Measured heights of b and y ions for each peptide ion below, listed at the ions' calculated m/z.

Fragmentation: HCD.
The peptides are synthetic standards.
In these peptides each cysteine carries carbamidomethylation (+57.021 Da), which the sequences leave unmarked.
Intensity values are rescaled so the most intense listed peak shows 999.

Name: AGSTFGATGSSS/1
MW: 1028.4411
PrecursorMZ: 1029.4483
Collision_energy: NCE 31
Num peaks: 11
317.1456 320 b4
337.1354 230 y4
438.1831 999 y5
464.2140 384 b5
509.2202 448 y6
521.2354 435 b6
566.2416 704 y7
592.2725 563 b7
693.3203 295 b8
713.3101 704 y8
750.3417 295 b9

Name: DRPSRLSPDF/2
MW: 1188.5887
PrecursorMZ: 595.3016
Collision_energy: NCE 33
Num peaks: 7
272.1353 115 b2
378.1660 115 y3
406.7223 38 b7^2+
455.2487 154 b8^2+
512.7621 615 b9^2+
537.7881 999 y9^2+
918.4680 154 y8

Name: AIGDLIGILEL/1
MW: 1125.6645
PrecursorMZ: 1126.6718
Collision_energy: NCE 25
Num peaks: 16
185.1284 10 b2
242.1499 20 b3
261.1445 30 y2
357.1768 150 b4
374.2286 50 y3
470.2609 490 b5
487.3126 20 y4
544.3341 60 y5
583.3450 420 b6
640.3665 839 b7
657.4182 140 y6
753.4505 999 b8
770.5022 40 y7
866.5346 330 b9
942.5506 30 y9
995.5771 290 b10

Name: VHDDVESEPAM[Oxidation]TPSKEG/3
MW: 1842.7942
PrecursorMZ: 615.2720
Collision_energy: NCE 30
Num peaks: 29
205.0819 40 y2
237.1346 150 b2
259.1345 70 y5^2+
309.6583 20 y6^2+
333.1768 80 y3
348.1534 20 b6^2+
352.1616 50 b3
383.1760 30 y7^2+
391.6694 30 b7^2+
420.2089 50 y4
456.1907 30 b8^2+
467.2209 999 y9^2+
504.7171 70 b9^2+
517.2617 450 y5
540.2357 40 b10^2+
566.2569 310 b5
613.7534 20 b11^2+
618.3093 210 y6
664.2772 10 b12^2+
695.2995 390 b6
765.3447 300 y7
782.3315 200 b7
836.3818 140 y8
911.3741 539 b8
933.4346 460 y9
1062.4772 20 y10
1079.4640 60 b10
1149.5093 20 y11
1226.4994 10 b11

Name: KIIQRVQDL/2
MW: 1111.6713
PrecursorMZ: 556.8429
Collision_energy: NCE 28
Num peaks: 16
132.1019 20 y1
242.1863 110 b2
247.1288 60 y2
355.2704 50 b3
375.1874 30 y3
433.7822 120 b7^2+
436.2534 20 y7^2+
474.2558 10 y4
491.2956 360 b8^2+
630.3569 100 y5
639.4301 40 b5
738.4985 60 b6
758.4155 280 y6
866.5571 40 b7
871.4996 999 y7
984.5837 420 y8

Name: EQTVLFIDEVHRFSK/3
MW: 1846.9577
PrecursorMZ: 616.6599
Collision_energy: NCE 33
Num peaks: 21
147.1128 350 y1
234.1448 110 y2
258.1085 170 b2
337.6903 40 y5^2+
381.2133 70 y3
387.2245 40 y6^2+
451.7458 70 y7^2+
509.2592 180 y8^2+
537.3143 170 y4
565.8013 440 y9^2+
639.3355 859 y10^2+
674.3733 360 y5
695.8775 999 y11^2+
745.4117 250 y12^2+
773.4417 160 y6
795.9355 370 y13^2+
902.4843 200 y7
1017.5112 470 y8
1130.5953 230 y9
1277.6637 120 y10
1390.7478 60 y11

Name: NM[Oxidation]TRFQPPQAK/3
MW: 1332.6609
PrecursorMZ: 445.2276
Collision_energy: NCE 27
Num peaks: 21
147.1128 90 y1
218.1499 70 y2
260.1208 20 b4^2+
262.0856 100 b2
270.6606 230 y5^2+
333.6550 30 b5^2+
346.2085 30 y3
397.6843 60 b6^2+
408.2242 20 y7^2+
443.2613 360 y4
446.2107 10 b7^2+
486.2747 110 y8^2+
494.7371 20 b8^2+
536.7985 709 y9^2+
540.3140 999 y5
558.7664 20 b9^2+
594.2849 20 b10^2+
610.3162 260 y10^2+
666.3028 40 b5
794.3614 70 b6
815.4410 20 y7

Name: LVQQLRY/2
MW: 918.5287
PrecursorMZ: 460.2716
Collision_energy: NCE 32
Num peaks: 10
182.0812 60 y1
213.1598 120 b2
338.1823 120 y2
341.2183 20 b3
354.1954 20 y5^2+
403.7296 10 y6^2+
451.2664 120 y3
579.3250 260 y4
707.3835 999 y5
806.4519 180 y6

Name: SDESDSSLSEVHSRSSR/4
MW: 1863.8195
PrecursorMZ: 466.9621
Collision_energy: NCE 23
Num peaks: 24
203.0663 210 b2
332.1089 50 b3
348.8442 90 y9^3+
349.1830 40 y3
365.1912 30 y6^2+
386.5389 70 y10^3+
414.7254 80 y7^2+
415.5496 40 y11^3+
419.1409 20 b4
444.5602 50 y12^3+
479.2467 150 y8^2+
482.9026 50 y13^3+
511.9132 120 y14^3+
522.7627 999 y9^2+
534.1678 30 b5
554.9274 90 y15^3+
579.3047 270 y10^2+
593.2698 30 y16^3+
621.1998 20 b6
622.8207 150 y11^2+
666.3367 130 y12^2+
708.2319 60 b7
723.8502 70 y13^2+
767.3662 70 y14^2+

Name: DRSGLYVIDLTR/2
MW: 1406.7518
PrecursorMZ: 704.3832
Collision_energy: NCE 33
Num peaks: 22
175.1190 210 y1
272.1353 80 b2
276.1666 30 y2
359.1674 30 b3
389.2507 609 y3
396.2060 20 b7^2+
452.7480 20 b8^2+
504.2776 60 y4
529.2729 20 b5
617.3617 90 y5
646.8697 999 y11^2+
692.3362 80 b6
716.4301 110 y6
791.4046 110 b7
879.4935 170 y7
904.4887 130 b8
992.5775 30 y8
1019.5156 490 b9
1049.5990 90 y9
1132.5997 40 b10
1136.6310 170 y10
1233.6473 40 b11

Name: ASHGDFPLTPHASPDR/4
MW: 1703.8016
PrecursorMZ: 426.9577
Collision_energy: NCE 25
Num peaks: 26
175.1190 110 y1
194.1030 10 y3^2+
234.5955 50 b5^2+
296.1353 50 b3
308.1297 50 b6^2+
341.6670 869 y6^2+
353.1568 20 b4
356.6561 340 b7^2+
364.1928 739 y10^3+
387.1987 100 y3
390.1934 999 y7^2+
413.2156 10 y11^3+
440.7172 500 y8^2+
463.7220 10 b9^2+
468.1837 340 b5
474.2307 180 y4
497.2592 380 y9^2+
545.2678 350 y5
545.7856 679 y10^2+
615.2521 889 b6
682.3267 110 y6
712.3049 10 b7
779.3795 260 y7
825.3890 30 b8
880.4272 50 y8
993.5112 10 y9

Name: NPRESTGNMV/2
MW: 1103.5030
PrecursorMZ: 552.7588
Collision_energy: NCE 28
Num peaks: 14
118.0863 70 y1
249.1267 160 y2
368.2041 20 b3
371.6776 30 b7^2+
420.1911 110 y4
428.6990 220 b8^2+
494.2193 150 b9^2+
497.2467 40 b4
521.2388 30 y5
584.2787 60 b5
685.3264 100 b6
742.3478 180 b7
856.3907 999 b8
987.4313 200 b9

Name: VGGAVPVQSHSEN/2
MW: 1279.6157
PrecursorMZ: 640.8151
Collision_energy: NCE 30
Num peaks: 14
133.0608 40 y1
157.0972 20 b2
214.1186 110 b3
285.1557 749 b4
384.2242 170 b5
449.2067 130 y8^2+
486.1943 60 y4
498.7409 30 y9^2+
573.2263 90 y5
701.2849 60 y6
800.3533 20 y7
897.4061 999 y8
996.4745 70 y9
1181.5546 30 y12